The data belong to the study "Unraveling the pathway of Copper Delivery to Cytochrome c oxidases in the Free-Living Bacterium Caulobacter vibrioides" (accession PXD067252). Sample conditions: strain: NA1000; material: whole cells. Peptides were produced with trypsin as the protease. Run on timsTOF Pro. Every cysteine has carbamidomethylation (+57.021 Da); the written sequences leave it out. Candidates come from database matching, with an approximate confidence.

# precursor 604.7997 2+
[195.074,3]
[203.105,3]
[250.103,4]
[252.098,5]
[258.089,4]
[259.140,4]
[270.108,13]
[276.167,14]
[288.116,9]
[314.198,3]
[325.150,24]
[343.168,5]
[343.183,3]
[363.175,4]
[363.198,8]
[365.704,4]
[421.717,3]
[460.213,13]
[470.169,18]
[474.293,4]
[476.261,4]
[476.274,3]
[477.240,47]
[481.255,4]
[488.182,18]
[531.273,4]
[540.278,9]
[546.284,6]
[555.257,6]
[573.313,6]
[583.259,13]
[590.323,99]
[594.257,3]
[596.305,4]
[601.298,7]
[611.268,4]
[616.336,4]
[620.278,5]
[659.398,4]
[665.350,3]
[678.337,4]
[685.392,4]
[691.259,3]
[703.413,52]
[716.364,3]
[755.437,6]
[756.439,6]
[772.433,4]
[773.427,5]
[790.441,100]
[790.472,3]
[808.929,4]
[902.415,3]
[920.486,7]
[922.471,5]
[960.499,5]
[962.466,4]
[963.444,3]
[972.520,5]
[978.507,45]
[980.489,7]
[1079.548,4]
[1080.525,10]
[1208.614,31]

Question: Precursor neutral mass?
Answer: Using (m/z − 1.00728) × 2, the mass is 1207.585 Da.

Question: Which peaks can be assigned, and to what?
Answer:
y2 +TR 276.167
y3 +S 363.198
y4 +N 477.240
y5 +L 590.323
y6 +L 703.413
y7 +S 790.441
y9 +GM 978.507
y10 +T 1079.548
y10++ 540.278
b3 +ETG 288.116
y2-NH3 259.140
y4-NH3 460.213
y6-H2O 685.392
y7-H2O 772.433
y9-H2O 960.499
y10-H2O++ 531.273
b3-H2O 270.108
b5-H2O 488.182
a2 203.105

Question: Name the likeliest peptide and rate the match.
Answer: ETGMSLLNSTR (confidence 99%)

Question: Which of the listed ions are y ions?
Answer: y2, y3, y4, y5, y6, y7, y9 and y10.

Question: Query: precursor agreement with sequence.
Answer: -1.5 ppm, based on a calculated m/z of 604.8006.

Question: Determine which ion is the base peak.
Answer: The signal at m/z 790.441 corresponds to y7, namely the last 7 residues (SLLNSTR), charge 1+.

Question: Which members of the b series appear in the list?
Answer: b3.